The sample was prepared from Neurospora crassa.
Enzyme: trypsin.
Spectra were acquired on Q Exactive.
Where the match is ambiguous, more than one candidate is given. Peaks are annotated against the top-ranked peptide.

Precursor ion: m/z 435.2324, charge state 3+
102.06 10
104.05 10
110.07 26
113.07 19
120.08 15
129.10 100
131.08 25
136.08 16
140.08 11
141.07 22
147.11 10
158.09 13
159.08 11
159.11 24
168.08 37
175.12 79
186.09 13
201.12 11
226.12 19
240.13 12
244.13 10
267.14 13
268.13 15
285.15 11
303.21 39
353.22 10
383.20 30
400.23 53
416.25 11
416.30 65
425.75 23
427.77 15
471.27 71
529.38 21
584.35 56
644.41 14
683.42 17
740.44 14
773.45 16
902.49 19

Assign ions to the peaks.
y1 (175.12), y2 (303.21), y3 (416.30), y4 (529.38), y5 (644.41), y6 (773.45), y7 (902.49), b2 (159.08), y1-NH3 (158.09), b2-H2O (141.07), a2 (131.08), immonium E (102.06)

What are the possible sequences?
GTDKEEDILKR
Estimated probability: 99%